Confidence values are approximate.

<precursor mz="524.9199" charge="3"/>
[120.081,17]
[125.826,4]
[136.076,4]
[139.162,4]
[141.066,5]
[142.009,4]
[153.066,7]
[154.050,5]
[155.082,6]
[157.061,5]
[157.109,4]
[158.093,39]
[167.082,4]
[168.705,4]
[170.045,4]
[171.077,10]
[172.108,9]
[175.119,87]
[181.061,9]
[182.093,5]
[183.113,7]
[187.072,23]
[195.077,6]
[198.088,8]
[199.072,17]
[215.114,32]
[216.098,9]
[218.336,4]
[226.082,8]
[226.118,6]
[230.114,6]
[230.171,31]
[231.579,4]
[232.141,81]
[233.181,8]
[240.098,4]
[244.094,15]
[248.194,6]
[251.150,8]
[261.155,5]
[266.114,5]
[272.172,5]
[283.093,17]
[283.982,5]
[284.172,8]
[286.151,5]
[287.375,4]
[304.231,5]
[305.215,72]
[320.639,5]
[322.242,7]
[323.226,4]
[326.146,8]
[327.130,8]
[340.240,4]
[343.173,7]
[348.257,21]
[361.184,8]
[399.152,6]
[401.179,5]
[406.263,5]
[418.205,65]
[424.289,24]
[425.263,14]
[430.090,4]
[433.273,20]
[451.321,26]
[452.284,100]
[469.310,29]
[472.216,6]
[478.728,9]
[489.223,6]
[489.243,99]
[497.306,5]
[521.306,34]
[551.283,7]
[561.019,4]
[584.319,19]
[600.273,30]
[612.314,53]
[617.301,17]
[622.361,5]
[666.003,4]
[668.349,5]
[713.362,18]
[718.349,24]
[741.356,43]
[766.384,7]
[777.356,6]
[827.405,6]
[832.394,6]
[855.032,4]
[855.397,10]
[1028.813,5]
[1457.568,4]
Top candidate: [TMTpro]-FC[Carbamidomethyl]ENTQAGEGR (0.99)
PTMs: a TMTpro tag on the N-terminus and carbamidomethylation on C2 | Chemical formula: C58[13C]7H102N18[15N]2O23S | Precursor error: +3.5 ppm | Share of listed intensity explained: 65% | Bonds covered: 10 of 10 | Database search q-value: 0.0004 | Protein's organism: Rattus norvegicus | Precursor neutral mass: 1571.738 Da | Residues the ladder does not order: none
Marked peaks: 120.081 (immonium F); 157.109 (y_1-H2O); 158.093 (y_1-NH3); 175.119 (y_1); 187.072 (int GE); 198.088 (int NT-H2O); 215.114 (y_2-NH3); 216.098 (int NT); 226.082 (int EN-H2O); 230.114 (int TQ); 232.141 (y_2); 244.094 (int EN); 305.215 (intact tag); 343.173 (y_3-H2O); 361.184 (y_3); 401.179 (y_4-NH3); 418.205 (y_4); 424.289 (a_1); 452.284 (b_1); 472.216 (y_5-NH3); 489.243 (y_5); 584.319 (a_2); 600.273 (y_6-NH3); 612.314 (b_2); 617.301 (y_6); 713.362 (a_3); 718.349 (y_7); 741.356 (b_3); 827.405 (a_4); 832.394 (y_8); 855.397 (b_4)

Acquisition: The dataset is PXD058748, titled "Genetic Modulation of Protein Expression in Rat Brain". Sample organism: Rattus norvegicus. The sample: material: whole brain. Proteins were cut into peptides with trypsin. Acquisition: HCD on Orbitrap Fusion.